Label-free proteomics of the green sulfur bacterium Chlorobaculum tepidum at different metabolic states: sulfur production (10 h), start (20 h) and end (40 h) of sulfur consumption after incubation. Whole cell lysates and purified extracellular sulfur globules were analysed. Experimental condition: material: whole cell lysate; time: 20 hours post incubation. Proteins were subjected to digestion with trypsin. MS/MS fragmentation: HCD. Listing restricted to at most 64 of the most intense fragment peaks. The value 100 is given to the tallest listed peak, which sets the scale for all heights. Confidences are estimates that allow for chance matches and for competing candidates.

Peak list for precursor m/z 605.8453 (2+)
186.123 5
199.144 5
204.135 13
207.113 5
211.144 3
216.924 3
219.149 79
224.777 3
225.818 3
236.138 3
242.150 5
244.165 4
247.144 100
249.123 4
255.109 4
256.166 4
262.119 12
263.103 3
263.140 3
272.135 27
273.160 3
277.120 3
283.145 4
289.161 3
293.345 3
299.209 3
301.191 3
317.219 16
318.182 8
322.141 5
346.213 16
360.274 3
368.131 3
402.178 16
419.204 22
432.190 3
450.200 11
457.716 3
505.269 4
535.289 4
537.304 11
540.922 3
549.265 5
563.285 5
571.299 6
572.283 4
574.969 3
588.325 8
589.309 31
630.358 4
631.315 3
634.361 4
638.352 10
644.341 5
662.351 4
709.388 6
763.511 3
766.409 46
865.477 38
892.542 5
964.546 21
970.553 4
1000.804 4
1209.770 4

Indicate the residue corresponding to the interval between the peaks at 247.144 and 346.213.
Subtraction gives 99.069, which matches the residue mass of valine (V) (99.068).

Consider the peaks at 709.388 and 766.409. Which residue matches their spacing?
For a gap of 57.021, the match is glycine (G), with residue mass 57.021.

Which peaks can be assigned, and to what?
204.135 is y2 | 317.219 is y3 | 537.304 is y5 | 638.352 is y6 | 709.388 is y7 | 766.409 is y8 | 865.477 is y9 | 964.546 is y10 | 247.144 is b2 | 346.213 is b3 | 186.123 is y2-H2O | 299.209 is y3-H2O | 219.149 is a2 | 199.144 is VV internal | 256.166 is VVG internal | 322.141 is TGY internal

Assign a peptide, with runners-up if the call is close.
VFVVGATGYIGK (prob. 99%)

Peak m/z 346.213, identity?
The annotation at m/z 346.213 is b3, which stands for the first 3 residues (VFV), charge 1+.

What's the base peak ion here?
Ion: b2. m/z: 247.144. Corresponds to the first 2 residues (VF), charge 1+.

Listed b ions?
b2 and b3.

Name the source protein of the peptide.
Divinyl chlorophyllide a 8-vinyl-reductase, chloroplastic (CT1063, Q8KDI7), residues 19 to 30.